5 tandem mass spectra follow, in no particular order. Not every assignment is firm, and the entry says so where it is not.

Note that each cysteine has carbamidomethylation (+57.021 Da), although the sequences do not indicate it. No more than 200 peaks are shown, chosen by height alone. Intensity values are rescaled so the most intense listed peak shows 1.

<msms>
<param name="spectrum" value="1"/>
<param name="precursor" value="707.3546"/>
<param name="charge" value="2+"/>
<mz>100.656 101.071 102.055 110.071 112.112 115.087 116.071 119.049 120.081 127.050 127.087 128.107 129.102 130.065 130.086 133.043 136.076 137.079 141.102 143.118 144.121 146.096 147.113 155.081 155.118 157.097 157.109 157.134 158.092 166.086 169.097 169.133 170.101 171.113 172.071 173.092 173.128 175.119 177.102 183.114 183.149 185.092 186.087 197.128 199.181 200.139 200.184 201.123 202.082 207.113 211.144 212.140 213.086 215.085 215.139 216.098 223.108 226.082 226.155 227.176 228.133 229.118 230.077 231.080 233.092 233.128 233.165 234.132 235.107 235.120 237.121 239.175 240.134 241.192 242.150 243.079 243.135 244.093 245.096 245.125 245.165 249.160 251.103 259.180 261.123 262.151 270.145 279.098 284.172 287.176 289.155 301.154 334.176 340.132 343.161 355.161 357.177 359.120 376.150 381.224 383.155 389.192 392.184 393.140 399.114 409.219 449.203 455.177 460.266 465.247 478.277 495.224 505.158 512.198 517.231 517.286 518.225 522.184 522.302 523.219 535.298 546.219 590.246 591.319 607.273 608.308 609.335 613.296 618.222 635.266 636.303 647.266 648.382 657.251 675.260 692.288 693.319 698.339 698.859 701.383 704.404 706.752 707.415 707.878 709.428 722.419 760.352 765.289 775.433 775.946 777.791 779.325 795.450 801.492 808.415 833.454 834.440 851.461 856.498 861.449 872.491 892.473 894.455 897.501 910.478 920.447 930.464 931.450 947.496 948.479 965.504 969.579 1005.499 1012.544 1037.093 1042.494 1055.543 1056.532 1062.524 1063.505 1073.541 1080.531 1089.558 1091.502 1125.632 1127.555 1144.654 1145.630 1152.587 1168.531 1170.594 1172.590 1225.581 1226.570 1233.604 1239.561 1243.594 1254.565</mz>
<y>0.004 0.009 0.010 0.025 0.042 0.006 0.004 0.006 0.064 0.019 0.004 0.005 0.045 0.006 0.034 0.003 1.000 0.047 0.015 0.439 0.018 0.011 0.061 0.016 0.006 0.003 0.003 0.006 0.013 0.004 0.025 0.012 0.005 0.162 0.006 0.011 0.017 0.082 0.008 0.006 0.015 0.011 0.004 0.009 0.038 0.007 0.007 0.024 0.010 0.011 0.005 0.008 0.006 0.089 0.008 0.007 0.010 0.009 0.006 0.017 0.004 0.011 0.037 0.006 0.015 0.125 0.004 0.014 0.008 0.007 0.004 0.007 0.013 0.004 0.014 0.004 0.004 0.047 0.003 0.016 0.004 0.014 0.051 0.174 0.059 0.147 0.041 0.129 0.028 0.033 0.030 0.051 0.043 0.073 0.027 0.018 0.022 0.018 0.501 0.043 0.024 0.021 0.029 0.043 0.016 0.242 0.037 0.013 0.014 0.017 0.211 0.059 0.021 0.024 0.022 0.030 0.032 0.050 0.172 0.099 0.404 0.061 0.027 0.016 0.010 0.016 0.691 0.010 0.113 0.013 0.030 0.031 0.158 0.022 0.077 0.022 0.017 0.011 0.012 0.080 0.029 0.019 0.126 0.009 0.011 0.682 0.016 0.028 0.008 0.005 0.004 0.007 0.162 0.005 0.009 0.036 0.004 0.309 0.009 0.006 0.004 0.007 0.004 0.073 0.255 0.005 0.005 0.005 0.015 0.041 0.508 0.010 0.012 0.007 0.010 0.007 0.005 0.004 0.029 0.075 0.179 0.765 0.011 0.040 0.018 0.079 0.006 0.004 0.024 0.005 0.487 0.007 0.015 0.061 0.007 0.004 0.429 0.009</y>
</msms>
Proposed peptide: GLYDNELSLFSR
Estimated confidence: 0.99
Backbone bonds with an ion: 10 of 11
Observed mass: 1412.695 Da
Residues the ladder does not order: G1-L2
Fragment annotation:
m/z 136.076: imm. Y
m/z 1080.531: y9
m/z 609.335: y5
m/z 722.419: y6
m/z 965.504: y8
m/z 143.118: a2
m/z 1243.594: y10
m/z 851.461: y7
m/z 409.219: y3
m/z 522.302: y4
m/z 171.113: b2
m/z 262.151: y2
m/z 279.098: internal-YD
m/z 175.119: y1
m/z 675.260: b6-NH3
m/z 1063.505: y9-NH3
m/z 120.081: imm. F
m/z 1226.570: y10-NH3
m/z 546.219: b5-NH3
m/z 251.103: internal-YD-CO
m/z 522.184: internal-YDNE
m/z 137.079: imm. Y 13C
m/z 244.093: internal-NE
m/z 334.176: b3
m/z 393.140: internal-YDN
m/z 948.479: y8-NH3
m/z 230.077: internal-DN
m/z 449.203: b4
m/z 833.454: y7-H2O
m/z 704.404: y6-H2O
m/z 1062.524: y9-H2O
m/z 392.184: internal-LYD
m/z 201.123: internal-LS
m/z 692.288: b6
m/z 357.177: internal-NEL
m/z 144.121: a2 13C
m/z 359.120: internal-DNE
m/z 173.128: internal-LS-CO
m/z 245.125: y2-NH3
m/z 591.319: y5-H2O
m/z 947.496: y8-H2O
m/z 1225.581: y10-H2O
m/z 158.092: y1-NH3
m/z 207.113: internal-FS-CO
m/z 613.296: y10-H2O^2
m/z 102.055: imm. E
m/z 202.082: internal-DN-CO
m/z 226.082: internal-NE-H2O
m/z 215.139: internal-EL-CO
m/z 235.107: internal-FS
m/z 216.098: internal-NE-CO
m/z 231.080: internal-DN 13C
m/z 183.114: internal-LS-H2O
m/z 243.135: internal-EL
m/z 834.440: y7-NH3
m/z 245.096: internal-NE 13C
m/z 157.109: y1-H2O

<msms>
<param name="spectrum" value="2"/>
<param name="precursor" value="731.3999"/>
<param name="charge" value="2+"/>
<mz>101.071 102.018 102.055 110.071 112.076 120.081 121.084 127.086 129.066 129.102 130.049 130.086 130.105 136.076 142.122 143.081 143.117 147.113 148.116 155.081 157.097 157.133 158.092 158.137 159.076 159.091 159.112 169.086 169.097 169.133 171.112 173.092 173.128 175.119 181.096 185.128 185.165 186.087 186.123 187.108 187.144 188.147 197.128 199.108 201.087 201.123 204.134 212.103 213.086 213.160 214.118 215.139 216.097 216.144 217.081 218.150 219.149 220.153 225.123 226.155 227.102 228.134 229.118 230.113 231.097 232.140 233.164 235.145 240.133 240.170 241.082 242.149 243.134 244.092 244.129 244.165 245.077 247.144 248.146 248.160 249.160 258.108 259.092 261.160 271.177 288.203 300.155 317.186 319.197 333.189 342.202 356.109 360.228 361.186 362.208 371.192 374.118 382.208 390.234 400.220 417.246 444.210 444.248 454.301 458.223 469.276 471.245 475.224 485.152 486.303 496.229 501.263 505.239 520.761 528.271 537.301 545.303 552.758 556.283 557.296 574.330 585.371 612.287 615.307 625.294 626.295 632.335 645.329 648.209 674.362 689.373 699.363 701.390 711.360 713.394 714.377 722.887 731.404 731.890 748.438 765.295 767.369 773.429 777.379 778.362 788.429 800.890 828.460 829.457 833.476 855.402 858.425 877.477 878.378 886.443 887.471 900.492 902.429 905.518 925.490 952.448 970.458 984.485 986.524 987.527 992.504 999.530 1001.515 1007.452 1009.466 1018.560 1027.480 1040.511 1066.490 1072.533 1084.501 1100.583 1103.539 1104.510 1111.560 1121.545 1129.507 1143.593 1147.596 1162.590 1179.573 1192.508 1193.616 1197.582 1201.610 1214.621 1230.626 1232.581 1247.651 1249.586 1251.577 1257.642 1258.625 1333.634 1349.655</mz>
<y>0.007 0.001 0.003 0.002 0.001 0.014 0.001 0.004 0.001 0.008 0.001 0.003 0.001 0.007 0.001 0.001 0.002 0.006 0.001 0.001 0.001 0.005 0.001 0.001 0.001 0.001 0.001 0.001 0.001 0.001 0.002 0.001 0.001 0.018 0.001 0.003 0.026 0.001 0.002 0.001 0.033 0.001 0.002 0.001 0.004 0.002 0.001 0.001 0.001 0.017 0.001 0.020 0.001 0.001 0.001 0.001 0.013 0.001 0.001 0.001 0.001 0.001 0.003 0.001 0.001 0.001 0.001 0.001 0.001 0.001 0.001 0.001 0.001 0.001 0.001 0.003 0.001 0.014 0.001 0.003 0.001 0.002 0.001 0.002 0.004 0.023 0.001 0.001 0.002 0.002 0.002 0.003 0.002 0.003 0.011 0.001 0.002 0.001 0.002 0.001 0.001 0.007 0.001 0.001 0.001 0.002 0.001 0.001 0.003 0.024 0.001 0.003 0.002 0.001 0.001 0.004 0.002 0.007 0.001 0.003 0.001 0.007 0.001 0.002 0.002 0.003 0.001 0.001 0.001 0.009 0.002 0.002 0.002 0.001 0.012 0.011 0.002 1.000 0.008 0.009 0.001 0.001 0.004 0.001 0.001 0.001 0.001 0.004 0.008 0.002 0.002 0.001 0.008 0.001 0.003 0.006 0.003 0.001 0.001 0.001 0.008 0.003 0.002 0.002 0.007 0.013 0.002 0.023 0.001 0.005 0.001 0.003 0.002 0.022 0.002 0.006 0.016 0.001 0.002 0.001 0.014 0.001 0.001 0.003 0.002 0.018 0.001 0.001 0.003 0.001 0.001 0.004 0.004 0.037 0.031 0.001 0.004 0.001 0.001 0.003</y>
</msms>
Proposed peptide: TIFVNNVHFAATK
Estimated confidence: 0.90
Backbone bonds with an ion: 11 of 12
Observed mass: 1460.785 Da
Residues the ladder does not order: T1-I2
Fragment annotation:
m/z 1247.651: y11
m/z 187.144: a2
m/z 1001.515: y9
m/z 215.139: b2
m/z 1100.583: y10
m/z 120.081: imm. F
m/z 362.208: b3
m/z 674.362: y6
m/z 129.102: y1-H2O
m/z 147.113: y1
m/z 887.471: y8
m/z 537.301: y5
m/z 773.429: y7
m/z 1230.626: y11-NH3
m/z 501.263: y9^2
m/z 248.160: y2
m/z 361.186: internal-FVN
m/z 130.086: y1-NH3
m/z 984.485: y9-NH3
m/z 390.234: y4
m/z 319.197: y3
m/z 722.887: precursor-NH3^2
m/z 110.071: imm. H
m/z 197.128: b2-H2O
m/z 360.228: internal-IFV
m/z 528.271: b9-NH3^2
m/z 1214.621: b11
m/z 925.490: b8
m/z 188.147: a2 13C
m/z 788.429: b7
m/z 130.105: y1-H2O 13C
m/z 244.129: internal-AAT
m/z 1143.593: b10
m/z 216.144: b2 13C
m/z 148.116: y1 13C
m/z 121.084: imm. F 13C

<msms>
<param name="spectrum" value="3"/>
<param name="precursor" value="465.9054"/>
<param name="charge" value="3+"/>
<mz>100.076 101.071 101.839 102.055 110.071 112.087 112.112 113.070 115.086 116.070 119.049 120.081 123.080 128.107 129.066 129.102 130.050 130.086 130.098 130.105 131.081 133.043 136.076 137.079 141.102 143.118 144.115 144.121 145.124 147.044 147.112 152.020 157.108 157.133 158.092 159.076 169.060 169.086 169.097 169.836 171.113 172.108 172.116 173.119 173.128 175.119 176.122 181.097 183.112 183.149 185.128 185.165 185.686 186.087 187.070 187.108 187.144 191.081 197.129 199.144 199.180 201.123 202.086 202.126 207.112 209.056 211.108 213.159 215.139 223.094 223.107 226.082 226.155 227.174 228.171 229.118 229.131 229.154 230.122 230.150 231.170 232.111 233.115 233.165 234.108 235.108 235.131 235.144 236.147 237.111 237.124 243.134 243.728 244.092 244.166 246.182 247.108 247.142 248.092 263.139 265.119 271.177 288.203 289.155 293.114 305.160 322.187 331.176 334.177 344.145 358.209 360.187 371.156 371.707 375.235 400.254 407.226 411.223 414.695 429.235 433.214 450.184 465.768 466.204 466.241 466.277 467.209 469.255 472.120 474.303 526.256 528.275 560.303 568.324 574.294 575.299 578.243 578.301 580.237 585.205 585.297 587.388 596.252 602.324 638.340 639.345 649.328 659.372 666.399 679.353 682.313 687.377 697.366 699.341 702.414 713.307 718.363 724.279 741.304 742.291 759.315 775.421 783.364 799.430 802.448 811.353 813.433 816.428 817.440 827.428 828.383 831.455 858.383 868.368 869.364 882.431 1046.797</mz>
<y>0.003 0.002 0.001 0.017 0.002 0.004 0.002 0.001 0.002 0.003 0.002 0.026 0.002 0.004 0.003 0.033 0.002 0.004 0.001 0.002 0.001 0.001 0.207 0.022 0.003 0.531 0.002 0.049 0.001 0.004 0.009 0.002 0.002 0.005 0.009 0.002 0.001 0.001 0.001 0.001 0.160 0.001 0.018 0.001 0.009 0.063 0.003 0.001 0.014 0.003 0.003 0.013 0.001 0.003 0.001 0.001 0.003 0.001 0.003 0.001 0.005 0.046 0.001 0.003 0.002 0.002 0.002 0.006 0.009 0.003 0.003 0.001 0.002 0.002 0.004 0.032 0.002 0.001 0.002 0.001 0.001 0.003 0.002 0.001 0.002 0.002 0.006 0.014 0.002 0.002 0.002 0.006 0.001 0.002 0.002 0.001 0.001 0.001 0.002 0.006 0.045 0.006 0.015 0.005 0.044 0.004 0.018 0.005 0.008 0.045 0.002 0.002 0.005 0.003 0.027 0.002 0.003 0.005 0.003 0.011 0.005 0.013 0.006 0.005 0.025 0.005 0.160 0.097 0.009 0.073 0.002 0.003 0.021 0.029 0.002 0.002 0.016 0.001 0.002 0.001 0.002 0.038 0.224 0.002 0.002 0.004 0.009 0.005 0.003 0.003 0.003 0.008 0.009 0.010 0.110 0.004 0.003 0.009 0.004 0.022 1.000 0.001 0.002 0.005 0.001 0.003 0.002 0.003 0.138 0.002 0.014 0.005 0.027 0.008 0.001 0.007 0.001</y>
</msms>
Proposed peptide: VKGQDGNEVFFR
Estimated confidence: 0.90
Backbone bonds with an ion: 8 of 11
Observed mass: 1394.694 Da
Residues the ladder does not order: V1-K2, G3-D5
Fragment annotation:
m/z 469.255: y3
m/z 175.119: y1
m/z 568.324: y4
m/z 120.081: imm. F
m/z 322.187: y2
m/z 102.055: imm. E
m/z 828.383: b8
m/z 699.341: b7
m/z 697.366: y5
m/z 158.092: y1-NH3
m/z 235.131: y3^2
m/z 228.171: b2
m/z 305.160: y2-NH3
m/z 112.087: imm. R-NH3
m/z 176.122: y1 13C
m/z 414.695: b8^2
m/z 528.275: b5
m/z 679.353: y5-H2O
m/z 682.313: b7-NH3
m/z 811.353: b8-NH3
m/z 101.071: imm. Q
m/z 157.108: y1-H2O
m/z 585.297: b6

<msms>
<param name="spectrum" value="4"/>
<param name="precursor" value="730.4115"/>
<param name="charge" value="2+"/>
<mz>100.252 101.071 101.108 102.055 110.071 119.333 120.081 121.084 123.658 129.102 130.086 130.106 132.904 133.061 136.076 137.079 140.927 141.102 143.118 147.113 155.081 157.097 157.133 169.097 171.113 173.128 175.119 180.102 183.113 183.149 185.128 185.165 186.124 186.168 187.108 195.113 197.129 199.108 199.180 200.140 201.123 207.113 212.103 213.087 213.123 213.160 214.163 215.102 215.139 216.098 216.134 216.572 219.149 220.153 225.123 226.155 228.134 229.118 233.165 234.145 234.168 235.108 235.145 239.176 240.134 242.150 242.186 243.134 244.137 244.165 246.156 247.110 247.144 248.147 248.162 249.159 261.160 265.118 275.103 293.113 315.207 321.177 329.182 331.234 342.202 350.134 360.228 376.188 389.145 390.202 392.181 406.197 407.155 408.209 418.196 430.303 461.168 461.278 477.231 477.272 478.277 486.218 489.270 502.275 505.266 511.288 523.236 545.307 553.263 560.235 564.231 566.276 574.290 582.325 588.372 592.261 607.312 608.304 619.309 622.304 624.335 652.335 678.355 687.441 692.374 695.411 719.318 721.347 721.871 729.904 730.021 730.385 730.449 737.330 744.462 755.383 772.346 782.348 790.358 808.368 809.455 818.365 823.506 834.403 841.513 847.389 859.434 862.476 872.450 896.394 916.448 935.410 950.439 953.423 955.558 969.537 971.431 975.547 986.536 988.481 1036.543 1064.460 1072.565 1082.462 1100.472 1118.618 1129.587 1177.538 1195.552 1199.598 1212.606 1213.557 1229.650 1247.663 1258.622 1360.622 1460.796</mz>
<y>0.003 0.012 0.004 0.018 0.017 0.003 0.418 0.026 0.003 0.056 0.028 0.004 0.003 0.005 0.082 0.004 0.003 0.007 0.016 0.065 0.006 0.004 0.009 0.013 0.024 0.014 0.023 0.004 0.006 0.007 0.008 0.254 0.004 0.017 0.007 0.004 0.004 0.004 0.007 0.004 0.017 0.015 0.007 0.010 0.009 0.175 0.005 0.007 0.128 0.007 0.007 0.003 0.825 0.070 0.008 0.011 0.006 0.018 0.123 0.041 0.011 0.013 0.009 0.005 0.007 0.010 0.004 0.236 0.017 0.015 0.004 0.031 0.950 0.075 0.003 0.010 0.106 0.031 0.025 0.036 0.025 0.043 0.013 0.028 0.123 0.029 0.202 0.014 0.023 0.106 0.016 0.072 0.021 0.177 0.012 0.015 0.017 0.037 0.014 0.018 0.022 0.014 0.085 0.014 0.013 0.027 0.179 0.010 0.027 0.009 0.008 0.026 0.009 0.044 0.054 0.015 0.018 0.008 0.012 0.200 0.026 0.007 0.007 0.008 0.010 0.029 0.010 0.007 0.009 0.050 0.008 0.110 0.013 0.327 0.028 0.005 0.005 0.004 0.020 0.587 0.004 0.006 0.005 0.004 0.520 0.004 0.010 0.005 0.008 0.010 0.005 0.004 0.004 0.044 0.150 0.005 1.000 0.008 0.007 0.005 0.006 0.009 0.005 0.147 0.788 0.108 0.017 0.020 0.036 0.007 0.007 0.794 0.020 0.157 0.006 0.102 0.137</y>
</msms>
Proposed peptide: VIEYNPGVSAVAIK
Estimated confidence: 0.99
Backbone bonds with an ion: 10 of 13
Observed mass: 1458.808 Da
Residues the ladder does not order: V1-I2, S9-A10, A12-I13
Fragment annotation:
m/z 841.513: y9
m/z 185.165: a2
m/z 213.160: b2
m/z 1247.663: y12
m/z 955.558: y10
m/z 342.202: b3
m/z 1118.618: y11
m/z 136.076: imm. Y
m/z 147.113: y1
m/z 129.102: y1-H2O
m/z 588.372: y6
m/z 130.086: y1-NH3
m/z 331.234: y3
m/z 744.462: y8
m/z 624.335: y12^2
m/z 1229.650: y12-H2O
m/z 102.055: imm. E
m/z 477.272: a4
m/z 186.168: a2 13C
m/z 1129.587: b11
m/z 430.303: y4
m/z 505.266: b4
m/z 619.309: b5
m/z 687.441: y7
m/z 872.450: b8
m/z 214.163: b2 13C
m/z 823.506: y9-H2O
m/z 137.079: imm. Y 13C
m/z 130.106: y1-H2O 13C
m/z 242.186: y2-H2O
m/z 101.108: imm. K

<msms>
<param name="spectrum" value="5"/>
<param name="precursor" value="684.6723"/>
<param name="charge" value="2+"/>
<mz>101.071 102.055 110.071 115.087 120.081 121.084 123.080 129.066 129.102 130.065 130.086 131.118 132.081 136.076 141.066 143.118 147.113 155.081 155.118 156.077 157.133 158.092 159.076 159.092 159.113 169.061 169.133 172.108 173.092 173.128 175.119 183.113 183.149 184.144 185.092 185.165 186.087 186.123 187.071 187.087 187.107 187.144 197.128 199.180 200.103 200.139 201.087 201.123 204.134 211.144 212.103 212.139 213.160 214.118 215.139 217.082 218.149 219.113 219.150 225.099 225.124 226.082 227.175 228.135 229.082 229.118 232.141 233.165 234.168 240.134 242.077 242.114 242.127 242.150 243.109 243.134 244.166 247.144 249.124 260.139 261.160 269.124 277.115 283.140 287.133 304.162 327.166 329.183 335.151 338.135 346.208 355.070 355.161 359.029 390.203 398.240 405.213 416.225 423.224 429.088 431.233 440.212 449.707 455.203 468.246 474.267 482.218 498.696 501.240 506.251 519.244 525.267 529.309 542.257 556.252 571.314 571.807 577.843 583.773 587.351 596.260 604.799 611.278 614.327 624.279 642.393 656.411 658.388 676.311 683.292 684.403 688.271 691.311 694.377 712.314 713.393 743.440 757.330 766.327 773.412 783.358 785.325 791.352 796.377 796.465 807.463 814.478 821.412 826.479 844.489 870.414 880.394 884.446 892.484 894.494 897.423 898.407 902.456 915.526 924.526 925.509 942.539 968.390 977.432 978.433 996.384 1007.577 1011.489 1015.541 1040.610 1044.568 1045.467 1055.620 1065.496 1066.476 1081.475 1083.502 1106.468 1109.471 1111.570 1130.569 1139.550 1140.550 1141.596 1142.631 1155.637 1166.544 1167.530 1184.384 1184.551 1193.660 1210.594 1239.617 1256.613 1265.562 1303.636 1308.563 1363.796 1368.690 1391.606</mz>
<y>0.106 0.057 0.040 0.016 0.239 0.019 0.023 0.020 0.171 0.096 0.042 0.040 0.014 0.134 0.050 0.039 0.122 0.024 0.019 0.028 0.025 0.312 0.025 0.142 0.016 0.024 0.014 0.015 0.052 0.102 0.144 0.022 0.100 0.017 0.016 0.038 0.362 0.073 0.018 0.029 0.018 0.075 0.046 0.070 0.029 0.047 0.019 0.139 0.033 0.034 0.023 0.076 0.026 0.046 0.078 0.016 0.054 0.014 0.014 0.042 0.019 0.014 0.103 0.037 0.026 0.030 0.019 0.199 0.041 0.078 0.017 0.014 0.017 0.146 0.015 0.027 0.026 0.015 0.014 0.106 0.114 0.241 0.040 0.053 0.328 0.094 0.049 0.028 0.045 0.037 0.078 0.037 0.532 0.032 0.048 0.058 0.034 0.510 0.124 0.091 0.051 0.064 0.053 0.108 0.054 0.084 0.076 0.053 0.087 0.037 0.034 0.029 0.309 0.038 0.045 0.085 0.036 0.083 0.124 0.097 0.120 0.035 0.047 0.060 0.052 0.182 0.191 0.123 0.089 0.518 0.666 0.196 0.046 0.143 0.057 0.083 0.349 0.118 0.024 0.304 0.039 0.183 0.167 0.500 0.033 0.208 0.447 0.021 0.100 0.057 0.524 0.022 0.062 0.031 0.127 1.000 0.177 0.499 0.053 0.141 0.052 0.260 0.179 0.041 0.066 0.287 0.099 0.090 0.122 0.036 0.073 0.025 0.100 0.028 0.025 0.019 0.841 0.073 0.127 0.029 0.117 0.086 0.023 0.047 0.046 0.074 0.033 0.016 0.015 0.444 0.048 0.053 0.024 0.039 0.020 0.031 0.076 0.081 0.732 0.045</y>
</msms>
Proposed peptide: no reliable match
Observed mass: 1367.330 Da

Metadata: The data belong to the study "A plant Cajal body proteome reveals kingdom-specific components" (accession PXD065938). The origin of the sample is Nicotiana benthamiana. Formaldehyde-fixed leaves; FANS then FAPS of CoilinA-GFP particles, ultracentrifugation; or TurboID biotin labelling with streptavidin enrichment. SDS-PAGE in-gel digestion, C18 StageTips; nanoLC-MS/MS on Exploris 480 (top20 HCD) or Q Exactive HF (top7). The proteins underwent trypsin digestion. Fragment m/z values are singly charged equivalents where a charge could be assigned, and as recorded otherwise.